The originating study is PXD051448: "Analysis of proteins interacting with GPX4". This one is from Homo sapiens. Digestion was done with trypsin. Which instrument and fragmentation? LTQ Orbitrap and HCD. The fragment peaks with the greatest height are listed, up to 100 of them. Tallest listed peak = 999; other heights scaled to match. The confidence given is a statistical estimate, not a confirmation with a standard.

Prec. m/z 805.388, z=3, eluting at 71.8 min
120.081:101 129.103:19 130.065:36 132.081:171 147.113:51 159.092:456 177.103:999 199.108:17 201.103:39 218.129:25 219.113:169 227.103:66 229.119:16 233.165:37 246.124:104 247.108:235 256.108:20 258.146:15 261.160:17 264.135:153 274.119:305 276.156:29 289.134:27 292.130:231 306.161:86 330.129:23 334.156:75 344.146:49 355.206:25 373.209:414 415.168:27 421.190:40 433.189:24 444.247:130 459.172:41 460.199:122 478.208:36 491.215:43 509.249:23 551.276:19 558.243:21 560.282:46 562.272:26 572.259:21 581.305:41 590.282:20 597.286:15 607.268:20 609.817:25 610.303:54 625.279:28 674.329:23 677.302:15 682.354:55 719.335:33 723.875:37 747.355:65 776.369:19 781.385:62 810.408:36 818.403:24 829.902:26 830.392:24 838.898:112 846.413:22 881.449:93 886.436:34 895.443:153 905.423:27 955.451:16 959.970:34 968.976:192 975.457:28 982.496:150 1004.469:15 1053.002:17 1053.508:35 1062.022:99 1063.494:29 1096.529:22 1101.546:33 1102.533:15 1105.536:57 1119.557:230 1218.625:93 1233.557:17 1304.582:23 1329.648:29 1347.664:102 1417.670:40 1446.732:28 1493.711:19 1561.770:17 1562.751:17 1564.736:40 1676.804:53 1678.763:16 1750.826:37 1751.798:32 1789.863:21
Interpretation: [Carbamidomethyl]-FSWFIDDVEVHTAQTHAPEK 0.80
Annotation:
147.113  y1
276.156  y2
373.209  y3
444.247  y4
581.305  y5
682.354  y6
810.408  y7
881.449  y8
982.496  y9
1119.557  y10
560.282  y10^2
1218.625  y11
609.817  y11^2
1347.664  y12
1446.732  y13
723.875  y13^2
1561.770  y14
781.385  y14^2
1676.804  y15
838.898  y15^2
1789.863  y16
895.443  y16^2
968.976  y17^2
1062.022  y18^2
1105.536  y19^2
292.130  b2
478.208  b3
625.279  b4
129.103  y1-18
258.146  y2-18
1101.546  y10-18
1102.533  y10-17
551.276  y10-18^2
1329.648  y12-18
829.902  y15-18^2
830.392  y15-17^2
886.436  y16-18^2
959.970  y17-18^2
1053.002  y18-18^2
1053.508  y18-17^2
1096.529  y19-18^2
274.119  b2-18
460.199  b3-18
607.268  b4-18
177.103  a1
264.135  a2
597.286  a4
199.108  int(PE-28)
227.103  int(PE)
229.119  int(ID)
233.165  int(FI-28)
261.160  int(FI)
306.161  int(WF-28)
330.129  int(DDV)
334.156  int(WF)
344.146  int(IDD)
421.190  int(SWF)
459.172  int(DDVE)
491.215  int(FIDD)
120.081  Imm-F
159.092  Imm-W